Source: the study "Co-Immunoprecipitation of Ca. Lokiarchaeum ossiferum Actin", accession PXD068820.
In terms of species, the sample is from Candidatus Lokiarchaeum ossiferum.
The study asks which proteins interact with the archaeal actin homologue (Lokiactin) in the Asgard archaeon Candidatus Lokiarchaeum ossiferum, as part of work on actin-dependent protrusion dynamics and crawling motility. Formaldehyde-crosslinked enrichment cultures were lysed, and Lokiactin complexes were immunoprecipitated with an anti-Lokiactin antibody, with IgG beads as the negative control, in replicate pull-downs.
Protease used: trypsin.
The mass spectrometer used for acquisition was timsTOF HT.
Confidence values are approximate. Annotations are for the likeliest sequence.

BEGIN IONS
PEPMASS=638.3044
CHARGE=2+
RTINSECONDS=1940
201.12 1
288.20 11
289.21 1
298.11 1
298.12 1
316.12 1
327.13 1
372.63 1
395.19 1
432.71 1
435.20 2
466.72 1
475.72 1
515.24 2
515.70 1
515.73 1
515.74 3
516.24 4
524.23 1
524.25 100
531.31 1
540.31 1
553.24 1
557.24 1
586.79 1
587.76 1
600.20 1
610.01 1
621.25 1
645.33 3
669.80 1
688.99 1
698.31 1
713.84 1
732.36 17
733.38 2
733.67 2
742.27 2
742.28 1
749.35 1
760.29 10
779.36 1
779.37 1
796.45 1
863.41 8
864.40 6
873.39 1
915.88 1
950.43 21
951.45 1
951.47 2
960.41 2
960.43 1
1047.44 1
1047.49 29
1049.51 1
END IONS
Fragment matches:
288.20: y2
395.19: b4-H2O
466.72: y8-H2O++
475.72: y8++
515.24: y9-H2O++
515.74: y9-NH3++
524.25: y9++
645.33: y5
732.36: y6
863.41: y7
873.39: b8
950.43: y8
1047.49: y9
Likeliest peptide: DIPSMSNQDIR [99%]
Chemical formula: C51H86N16O20S | Theoretical neutral mass: 1274.5925 Da | Precursor mass error: +1.4 ppm | Protein: Potassium-transporting ATPase ATP-binding subunit (NEF87_001576, A0ABY6HPD0) | Order taken from the database: D1-I2, N7-Q8, I10-R11